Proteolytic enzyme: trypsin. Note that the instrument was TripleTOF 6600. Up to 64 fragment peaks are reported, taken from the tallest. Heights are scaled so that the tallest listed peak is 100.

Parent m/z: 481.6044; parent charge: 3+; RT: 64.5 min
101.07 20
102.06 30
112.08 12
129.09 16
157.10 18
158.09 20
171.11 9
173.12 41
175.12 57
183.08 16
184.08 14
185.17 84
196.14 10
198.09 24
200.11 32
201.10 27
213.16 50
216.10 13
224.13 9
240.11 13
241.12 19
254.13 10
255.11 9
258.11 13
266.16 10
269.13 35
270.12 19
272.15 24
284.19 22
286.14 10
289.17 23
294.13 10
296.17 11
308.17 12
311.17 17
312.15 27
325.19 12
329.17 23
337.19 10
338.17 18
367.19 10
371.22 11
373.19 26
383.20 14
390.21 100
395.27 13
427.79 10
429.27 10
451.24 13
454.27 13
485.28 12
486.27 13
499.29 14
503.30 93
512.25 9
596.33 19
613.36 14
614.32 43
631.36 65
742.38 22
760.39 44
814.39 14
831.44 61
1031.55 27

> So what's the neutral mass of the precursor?
First m/z − 1.00728, then × 3: 1441.791 Da.

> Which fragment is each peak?
175.12 -> y1; 289.17 -> y2; 390.21 -> y3; 503.30 -> y4; 631.36 -> y5; 760.39 -> y6; 831.44 -> y7; 1031.55 -> y9; 213.16 -> b2; 499.29 -> b5; 158.09 -> y1-NH3; 373.19 -> y3-NH3; 485.28 -> y4-H2O; 486.27 -> y4-NH3; 614.32 -> y5-NH3; 742.38 -> y6-H2O; 185.17 -> a2; 171.11 -> VA internal; 216.10 -> QS internal; 102.06 -> imm E

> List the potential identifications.
LVAQSIAEQLTNR - 99%

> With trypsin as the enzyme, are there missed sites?
It has none.